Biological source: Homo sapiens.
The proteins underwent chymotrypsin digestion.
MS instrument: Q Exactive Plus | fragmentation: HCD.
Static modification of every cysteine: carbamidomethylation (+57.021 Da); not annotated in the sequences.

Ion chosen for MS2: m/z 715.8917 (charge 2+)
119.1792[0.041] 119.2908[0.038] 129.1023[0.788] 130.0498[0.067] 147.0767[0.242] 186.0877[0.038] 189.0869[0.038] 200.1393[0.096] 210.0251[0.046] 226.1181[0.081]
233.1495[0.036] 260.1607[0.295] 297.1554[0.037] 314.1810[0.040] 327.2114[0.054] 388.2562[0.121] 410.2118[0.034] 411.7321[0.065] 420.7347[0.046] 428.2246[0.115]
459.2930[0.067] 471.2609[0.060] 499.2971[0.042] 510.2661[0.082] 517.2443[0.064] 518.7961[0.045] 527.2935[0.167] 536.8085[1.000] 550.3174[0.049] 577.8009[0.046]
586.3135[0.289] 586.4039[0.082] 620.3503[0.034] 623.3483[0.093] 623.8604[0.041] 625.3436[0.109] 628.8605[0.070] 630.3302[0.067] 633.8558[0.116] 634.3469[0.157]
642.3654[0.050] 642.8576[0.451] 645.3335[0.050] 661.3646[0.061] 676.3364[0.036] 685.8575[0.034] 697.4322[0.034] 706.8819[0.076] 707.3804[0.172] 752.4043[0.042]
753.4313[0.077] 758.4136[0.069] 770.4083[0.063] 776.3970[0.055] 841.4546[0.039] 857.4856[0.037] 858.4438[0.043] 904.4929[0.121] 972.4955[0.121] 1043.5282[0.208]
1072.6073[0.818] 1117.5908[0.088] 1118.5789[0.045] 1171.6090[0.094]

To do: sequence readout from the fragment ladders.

The precursor's neutral mass is 1429.769 Da, given m/z 715.8917 and charge 2+.

y ions in order from the C-terminus, measured from water plus a proton (19.018):
y1 147.0767: +128.0589 = Q
y2 260.1607: +113.0840 = L/I
y3 388.2562: +128.0955 = K
y4 459.2930: +71.0368 = A
y6 661.3646: +202.0716 = a gap that fits A + M, or D + S (order open)
y7 776.3970: +115.0324 = D
y8 904.4929: +128.0959 = K
y10 1117.5908: +213.0979 = a gap that fits N + V (order open)
How far from the last y ion to MH+? 313.19 = an unresolved gap

From the N-terminus, the b series, with one proton (1.007) as its origin:
b2 186.0877: +185.0804 = a gap that fits A + N, or G + Q (order open)
b3 314.1810: +128.0933 = K
b4 428.2246: +114.0436 = N
b5 527.2935: +99.0689 = V
b7 770.4083: +243.1148 = a gap that fits D + K, or G + W, or R + S (order open)
b8 841.4546: +71.0463 = A
b9 972.4955: +131.0409 = M
b10 1043.5282: +71.0327 = A
b11 1171.6090: +128.0808 = K
Final b -> MH+ less water: 241.16 = a gap that fits L/I + Q (order open)

Putting the steps together: [185.0804]KNVKDAMAKLQ. This is not a full sequence. L stands for leucine or isoleucine, which have the same mass.

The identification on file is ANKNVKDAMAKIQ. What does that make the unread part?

The gap of 185.0804 is AN, calculated 185.080.
The peptide's calculated mass is 1429.771 Da.

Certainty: confident, 99%
Marked peaks: 130.0498 is y(1)-17; 147.0767 is y(1); 186.0877 is b(2); 200.1393 is internal AK; 260.1607 is y(2); 297.1554 is b(3)-17; 314.1810 is b(3); 388.2562 is y(3); 410.2118 is b(4)-18; 428.2246 is b(4); 459.2930 is y(4); 499.2971 is a(5); 510.2661 is b(5)-17; 527.2935 is b(5); 577.8009 is b(11)-17^2; 586.3135 is b(11)^2; 623.3483 is y(11)^2; 633.8558 is b(12)-18^2; 634.3469 is b(12)-17^2; 642.8576 is b(12)^2; 661.3646 is y(6); 706.8819 is parent-18^2; 707.3804 is parent-17^2; 752.4043 is b(7)-18; 770.4083 is b(7); 776.3970 is y(7); 841.4546 is b(8); 904.4929 is y(8); 972.4955 is b(9); 1043.5282 is b(10); 1117.5908 is y(10); 1171.6090 is b(11)